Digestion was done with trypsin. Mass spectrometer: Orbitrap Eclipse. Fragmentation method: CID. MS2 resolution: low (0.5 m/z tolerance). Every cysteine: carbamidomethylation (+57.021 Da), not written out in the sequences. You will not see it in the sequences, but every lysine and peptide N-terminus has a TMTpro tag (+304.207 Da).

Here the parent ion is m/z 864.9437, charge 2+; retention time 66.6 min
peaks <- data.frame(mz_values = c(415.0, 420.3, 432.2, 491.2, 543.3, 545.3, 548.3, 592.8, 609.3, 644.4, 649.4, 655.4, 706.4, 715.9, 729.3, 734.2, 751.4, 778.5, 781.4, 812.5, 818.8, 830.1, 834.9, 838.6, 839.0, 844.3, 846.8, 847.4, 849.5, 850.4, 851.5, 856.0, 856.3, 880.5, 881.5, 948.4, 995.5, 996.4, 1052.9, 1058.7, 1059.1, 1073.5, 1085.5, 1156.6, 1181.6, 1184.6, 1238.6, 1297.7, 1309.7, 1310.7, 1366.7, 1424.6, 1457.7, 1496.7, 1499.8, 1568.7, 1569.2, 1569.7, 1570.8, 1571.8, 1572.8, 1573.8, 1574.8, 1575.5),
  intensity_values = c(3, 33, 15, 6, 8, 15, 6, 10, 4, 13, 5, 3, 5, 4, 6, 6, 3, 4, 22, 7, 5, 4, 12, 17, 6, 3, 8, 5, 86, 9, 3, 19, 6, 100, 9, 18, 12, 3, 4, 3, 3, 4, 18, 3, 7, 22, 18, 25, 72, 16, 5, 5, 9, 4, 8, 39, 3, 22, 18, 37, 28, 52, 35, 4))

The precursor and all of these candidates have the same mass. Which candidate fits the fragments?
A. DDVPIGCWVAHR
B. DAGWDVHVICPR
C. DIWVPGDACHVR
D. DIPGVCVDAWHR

Best fit: B
For the b and y ions, the match counts are 6 for A, 24 for B, 4 for C and 3 for D.

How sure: firm
Matched peaks: 420.3 is b1, 432.2 is y3, 491.2 is b2, 543.3 is b7 2+, 545.3 is y4, 548.3 is b3, 592.8 is b8 2+, 644.4 is y5, 649.4 is b9 2+, 655.4 is y11 2+, 706.4 is a4, 729.3 is b10 2+, 781.4 is y6, 849.5 is b5, 850.4 is b5 13C, 856.0 is precursor-H2O 2+, 880.5 is y7, 881.5 is y7 13C, 948.4 is b6, 995.5 is y8, 996.4 is y8 13C, 1085.5 is b7, 1156.6 is a8, 1181.6 is y9, 1184.6 is b8, 1238.6 is y10, 1297.7 is b9, 1309.7 is y11, 1310.7 is y11 13C, 1457.7 is b10